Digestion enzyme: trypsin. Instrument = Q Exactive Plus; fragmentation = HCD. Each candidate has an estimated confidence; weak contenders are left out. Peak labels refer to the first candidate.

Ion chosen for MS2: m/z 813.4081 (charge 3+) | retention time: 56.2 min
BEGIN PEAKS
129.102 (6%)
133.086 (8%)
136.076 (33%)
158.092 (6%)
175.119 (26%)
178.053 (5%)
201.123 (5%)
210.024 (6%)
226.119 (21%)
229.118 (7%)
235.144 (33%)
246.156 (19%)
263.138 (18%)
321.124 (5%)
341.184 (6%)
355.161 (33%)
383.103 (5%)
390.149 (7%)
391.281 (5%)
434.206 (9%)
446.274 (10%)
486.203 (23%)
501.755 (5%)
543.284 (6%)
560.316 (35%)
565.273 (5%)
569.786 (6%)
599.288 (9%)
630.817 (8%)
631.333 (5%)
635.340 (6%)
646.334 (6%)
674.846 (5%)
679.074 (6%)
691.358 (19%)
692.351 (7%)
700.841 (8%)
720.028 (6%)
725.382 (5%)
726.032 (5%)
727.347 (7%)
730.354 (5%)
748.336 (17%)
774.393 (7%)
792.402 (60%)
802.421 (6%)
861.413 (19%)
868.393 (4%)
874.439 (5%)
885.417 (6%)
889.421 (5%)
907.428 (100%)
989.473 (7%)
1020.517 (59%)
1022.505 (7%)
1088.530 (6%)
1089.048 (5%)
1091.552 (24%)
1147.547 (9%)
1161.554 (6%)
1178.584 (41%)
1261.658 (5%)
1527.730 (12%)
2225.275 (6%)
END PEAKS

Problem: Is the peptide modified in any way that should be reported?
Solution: None.

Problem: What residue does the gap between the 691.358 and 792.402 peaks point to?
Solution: The difference is 101.044, which corresponds to threonine (T), residue mass 101.048.

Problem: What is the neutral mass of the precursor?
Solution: First m/z − 1.00728, then × 3: 2437.202 Da.

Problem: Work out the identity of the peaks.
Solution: 136.076 -> Imm-Y; 158.092 -> y1-NH3; 175.119 -> y1; 201.123 -> int IS; 226.119 -> int PQ; 229.118 -> int ID; 235.144 -> a2; 246.156 -> y2; 263.138 -> b2; 355.161 -> int PQE; 446.274 -> y4; 486.203 -> int PQEM; 501.755 -> y9-H2O²⁺; 543.284 -> y5-NH3; 560.316 -> y5; 599.288 -> b5-H2O; 646.334 -> y12²⁺; 674.846 -> y13²⁺; 691.358 -> y6; 725.382 -> y14²⁺; 726.032 -> y20³⁺; 727.347 -> int PQEMIQ; 748.336 -> b6; 774.393 -> y7-H2O; 792.402 -> y7; 861.413 -> b7; 889.421 -> y8-H2O; 907.428 -> y8; 989.473 -> b8; 1020.517 -> y9; 1088.530 -> y20²⁺; 1091.552 -> y10; 1147.547 -> b10; 1161.554 -> y11-NH3; 1178.584 -> y11

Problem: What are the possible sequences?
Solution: VYPQEMIQTGISAIDTMNSIAR
Confidence: 99%
Other contenders: none close